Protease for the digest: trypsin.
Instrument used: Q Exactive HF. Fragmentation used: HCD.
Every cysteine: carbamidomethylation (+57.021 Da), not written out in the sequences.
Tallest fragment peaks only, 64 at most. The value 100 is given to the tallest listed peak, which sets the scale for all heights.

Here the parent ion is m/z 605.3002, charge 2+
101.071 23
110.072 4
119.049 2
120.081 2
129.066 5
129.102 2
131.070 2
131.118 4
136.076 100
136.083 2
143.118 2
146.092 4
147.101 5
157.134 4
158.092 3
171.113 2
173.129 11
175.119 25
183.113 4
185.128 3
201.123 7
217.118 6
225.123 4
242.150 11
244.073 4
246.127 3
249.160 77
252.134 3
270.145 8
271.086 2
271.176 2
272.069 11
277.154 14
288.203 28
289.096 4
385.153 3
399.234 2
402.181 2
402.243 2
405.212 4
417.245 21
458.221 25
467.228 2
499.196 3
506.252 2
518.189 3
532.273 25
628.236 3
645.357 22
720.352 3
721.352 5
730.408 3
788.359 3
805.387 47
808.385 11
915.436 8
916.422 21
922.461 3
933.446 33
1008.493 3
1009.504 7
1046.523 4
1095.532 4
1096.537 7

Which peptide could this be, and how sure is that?
YLQCIDEIR
Reliability: 99%
Alternatives: none

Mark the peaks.
| m/z | ion |
|---|---|
| 101.071 | Imm-Q |
| 136.076 | Imm-Y |
| 158.092 | y1-NH3 |
| 175.119 | y1 |
| 242.150 | internal LQ |
| 249.160 | a2 |
| 271.176 | y2-NH3 |
| 277.154 | b2 |
| 288.203 | y2 |
| 289.096 | internal QC |
| 399.234 | y3-H2O |
| 402.181 | internal LQC |
| 405.212 | b3 |
| 417.245 | y3 |
| 458.221 | y7-H2O^2+ |
| 467.228 | y7^2+ |
| 518.189 | internal CIDE |
| 532.273 | y4 |
| 645.357 | y5 |
| 788.359 | y6-NH3 |
| 805.387 | y6 |
| 915.436 | y7-H2O |
| 916.422 | y7-NH3 |
| 933.446 | y7 |
| 1046.523 | y8 |